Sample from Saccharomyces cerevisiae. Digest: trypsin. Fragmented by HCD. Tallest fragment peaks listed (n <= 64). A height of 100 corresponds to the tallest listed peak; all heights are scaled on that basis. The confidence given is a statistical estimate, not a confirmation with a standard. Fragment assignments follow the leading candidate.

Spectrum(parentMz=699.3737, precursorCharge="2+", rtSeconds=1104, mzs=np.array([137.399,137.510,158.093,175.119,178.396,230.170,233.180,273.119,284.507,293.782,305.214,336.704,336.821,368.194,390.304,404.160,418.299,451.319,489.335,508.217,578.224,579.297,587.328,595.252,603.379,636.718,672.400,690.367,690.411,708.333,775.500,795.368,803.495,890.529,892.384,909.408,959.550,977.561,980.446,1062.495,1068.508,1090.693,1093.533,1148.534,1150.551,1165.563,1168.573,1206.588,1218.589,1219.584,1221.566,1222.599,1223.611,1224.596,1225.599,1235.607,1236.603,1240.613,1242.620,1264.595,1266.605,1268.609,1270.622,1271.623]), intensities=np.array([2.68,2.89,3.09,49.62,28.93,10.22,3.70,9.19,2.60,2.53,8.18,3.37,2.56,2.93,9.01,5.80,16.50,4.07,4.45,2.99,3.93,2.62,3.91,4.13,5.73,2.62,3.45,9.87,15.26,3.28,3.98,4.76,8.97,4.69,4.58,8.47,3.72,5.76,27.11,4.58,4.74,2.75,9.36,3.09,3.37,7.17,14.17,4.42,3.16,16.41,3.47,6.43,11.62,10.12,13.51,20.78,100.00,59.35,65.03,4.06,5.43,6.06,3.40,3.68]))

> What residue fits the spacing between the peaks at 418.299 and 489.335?
A residue mass of 71.037, that of alanine (A), matches the observed gap of 71.036.

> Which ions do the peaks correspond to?
158.093 is y1-NH3 | 175.119 is y1 | 273.119 is y2-NH3 | 305.214 is tag ion | 390.304 is a1 | 404.160 is y3-NH3 | 418.299 is b1 | 489.335 is b2 | 508.217 is y4 | 578.224 is y5-NH3 | 595.252 is y5 | 603.379 is b3 | 672.400 is b4-H2O | 690.367 is precursor-H2O 2+ | 690.411 is b4 | 708.333 is y6 | 775.500 is a5 | 795.368 is y7 | 803.495 is b5 | 890.529 is b6 | 892.384 is y8-NH3 | 909.408 is y8 | 959.550 is b7-H2O | 977.561 is b7 | 980.446 is y9 | 1206.588 is b9-NH3

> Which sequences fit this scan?
[+304.2071]-LANSISSMDR
Assignment confidence: 99%

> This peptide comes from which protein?
Shuttling pre-60S factor ECM1 (ECM1, P39715), residues 101 to 110.

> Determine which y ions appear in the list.
y1, y4, y5, y6, y7, y8 and y9.